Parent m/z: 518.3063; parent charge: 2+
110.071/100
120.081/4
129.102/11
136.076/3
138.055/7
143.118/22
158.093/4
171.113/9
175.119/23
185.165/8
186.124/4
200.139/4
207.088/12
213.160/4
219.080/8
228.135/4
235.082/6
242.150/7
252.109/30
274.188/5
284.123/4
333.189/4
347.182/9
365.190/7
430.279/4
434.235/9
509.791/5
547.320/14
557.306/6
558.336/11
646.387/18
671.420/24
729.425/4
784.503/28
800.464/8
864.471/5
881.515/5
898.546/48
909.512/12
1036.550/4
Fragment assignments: y1 175.119 | y4 430.279 | y5 558.336 | y6 671.420 | y7 784.503 | y8 898.546 | b2 252.109 | b3 365.190 | y1-17 158.093 | y8-17 881.515 | b2-17 235.082 | b3-18 347.182 | p-17^2 509.791 | NI-28 internal 200.139 | NI internal 228.135 | imm(H) 110.071
Rank 1: HNILQALAR (0.99)
Modifications: none
Elemental formula: C45H78N16O12
Mass error: -0.4 ppm
Cleavages seen: 6 of 8
From protein: 4-hydroxy-tetrahydrodipicolinate reductase (Rmet_3210, Q1LIE4)
Species: Cupriavidus metallidurans
Neutral mass: 1034.598 Da
Order not shown by the fragments: A6-A8
Probably co-isolated: GIAM[Oxidation]VLTGTR, 2+, precursor 517.79. Ions: b2 171.113 | b3 242.150 | y3 333.189 | y4 434.235 | y5 547.320 | y6 646.387

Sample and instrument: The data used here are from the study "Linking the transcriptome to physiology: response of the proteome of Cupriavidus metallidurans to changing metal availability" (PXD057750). The sample is from Cupriavidus metallidurans CH34. Sample conditions: medium: Tris-buffered mineral salt medium with sodium gluconate. Digestion enzyme: trypsin. Peptides were fragmented with HCD and the spectra were recorded on Orbitrap Exploris 480.